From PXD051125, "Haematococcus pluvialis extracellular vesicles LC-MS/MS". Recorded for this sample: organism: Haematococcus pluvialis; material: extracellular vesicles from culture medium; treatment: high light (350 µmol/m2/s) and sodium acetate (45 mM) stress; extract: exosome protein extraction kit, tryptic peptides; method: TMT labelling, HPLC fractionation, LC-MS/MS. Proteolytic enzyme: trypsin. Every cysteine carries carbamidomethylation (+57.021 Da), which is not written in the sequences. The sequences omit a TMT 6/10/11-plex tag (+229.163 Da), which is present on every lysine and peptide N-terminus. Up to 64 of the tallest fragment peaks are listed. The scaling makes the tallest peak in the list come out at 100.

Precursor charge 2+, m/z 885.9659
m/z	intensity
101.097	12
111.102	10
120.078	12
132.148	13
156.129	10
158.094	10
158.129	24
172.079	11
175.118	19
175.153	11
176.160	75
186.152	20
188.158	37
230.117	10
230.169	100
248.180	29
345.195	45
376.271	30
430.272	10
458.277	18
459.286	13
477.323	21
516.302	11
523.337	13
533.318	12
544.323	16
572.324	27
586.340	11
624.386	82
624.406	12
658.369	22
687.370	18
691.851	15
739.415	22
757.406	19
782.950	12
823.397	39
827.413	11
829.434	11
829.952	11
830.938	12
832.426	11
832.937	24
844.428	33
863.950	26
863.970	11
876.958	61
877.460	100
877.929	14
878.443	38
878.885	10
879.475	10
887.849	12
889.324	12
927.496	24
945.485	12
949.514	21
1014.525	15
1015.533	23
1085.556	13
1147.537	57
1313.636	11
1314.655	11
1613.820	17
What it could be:
1) DLGGNASTSDFTK (prob. 99%)
Mods: only the fixed ones; Calculated mass: 1769.9201 Da; Share of listed intensity explained: 49%; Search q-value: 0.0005; Protein: Isocitrate dehydrogenase [NAD] subunit, mitochondrial (HaLaN_02763, A0A699YEN3); Neutral mass: 1769.917 Da; Residues the ladder does not order: none
Ion assignments: 230.169 = tag ion; 877.460 = prec-NH3²⁺; 624.386 = y3; 876.958 = prec-H2O²⁺; 1147.537 = b10; 345.195 = b1; 844.428 = b7; 376.271 = y1; 572.324 = b4; 927.496 = y6; 739.415 = y4; 477.323 = y2; 757.406 = b6; 458.277 = b2; 544.323 = a4; 1014.525 = y7; 1085.556 = y8; 120.078 = F immonium; 945.485 = b8; 827.413 = b7-NH3; 1313.636 = y11